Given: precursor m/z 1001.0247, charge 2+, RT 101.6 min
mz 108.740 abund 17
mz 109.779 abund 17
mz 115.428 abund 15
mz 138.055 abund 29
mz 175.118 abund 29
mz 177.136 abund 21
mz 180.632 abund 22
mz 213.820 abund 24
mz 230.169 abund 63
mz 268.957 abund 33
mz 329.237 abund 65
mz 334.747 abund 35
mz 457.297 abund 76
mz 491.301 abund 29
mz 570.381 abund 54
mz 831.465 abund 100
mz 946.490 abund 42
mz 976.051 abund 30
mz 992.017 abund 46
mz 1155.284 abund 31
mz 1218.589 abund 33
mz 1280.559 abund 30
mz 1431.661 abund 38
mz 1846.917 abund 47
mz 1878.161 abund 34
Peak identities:
  175.118 y1
  230.169 tag ion
  329.237 b1
  457.297 b3
  570.381 b4
  831.465 y9
  946.490 y10
  992.017 precursor-H2O 2+
  1431.661 y15
Proposed sequence: (tmt)-VAGLGPSEDDAGGLASTVR
Reliability: highly likely
PTMs: a TMT 6/10/11-plex tag on the N-terminus | Formula: C81[13C]4H142N23[15N]O31 | Calculated monoisotopic mass: 2000.0377 Da | Bond coverage: 6 of 18 | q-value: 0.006 | Source protein: Cytoskeleton associated protein 4 (CKAP4, A0ABI7ZVG0) | Residues: 439-457 | Observed mass: 2000.035 Da

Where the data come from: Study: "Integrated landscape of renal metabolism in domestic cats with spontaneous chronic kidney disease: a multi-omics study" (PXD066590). This one is from Felis catus. Experimental condition: material: kidney cortex. Digestion: trypsin. Instrument of acquisition: Orbitrap Fusion Lumos.